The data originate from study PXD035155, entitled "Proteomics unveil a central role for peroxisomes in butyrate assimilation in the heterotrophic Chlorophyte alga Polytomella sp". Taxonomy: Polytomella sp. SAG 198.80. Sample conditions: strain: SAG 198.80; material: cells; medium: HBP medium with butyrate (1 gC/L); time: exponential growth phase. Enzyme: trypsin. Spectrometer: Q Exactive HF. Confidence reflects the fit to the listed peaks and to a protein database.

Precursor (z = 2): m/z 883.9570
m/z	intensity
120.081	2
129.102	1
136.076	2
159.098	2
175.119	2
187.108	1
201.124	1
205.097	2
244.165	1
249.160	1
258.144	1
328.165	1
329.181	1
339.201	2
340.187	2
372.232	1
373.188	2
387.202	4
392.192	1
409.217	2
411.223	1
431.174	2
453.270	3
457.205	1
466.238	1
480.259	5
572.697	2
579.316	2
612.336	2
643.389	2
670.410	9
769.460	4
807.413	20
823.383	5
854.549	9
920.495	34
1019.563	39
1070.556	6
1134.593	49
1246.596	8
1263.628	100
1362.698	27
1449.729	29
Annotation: y1 = 175.119, y3 = 409.217, y4 = 480.259, y5 = 579.316, y7 = 807.413, y8 = 920.495, y9 = 1019.563, y10 = 1134.593, y11 = 1263.628, y12 = 1362.698, y13 = 1449.729, b2 = 205.097, y3-NH3 = 392.192, y11-NH3 = 1246.596, b4-H2O = 387.202, internal SV = 187.108, internal LS = 201.124, internal GLS = 258.144, internal SVED = 431.174, F immonium = 120.081, Y immonium = 136.076
Best hit: FGLSVEDVLNNVAYAR
Reliability: confident, 99%
PTMs: none; Monoisotopic mass: 1765.8999 Da; Matched intensity: 84%; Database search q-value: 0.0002; Measured neutral mass: 1765.899 Da; Residues whose order the peaks leave open: F1-G2, Y14-A15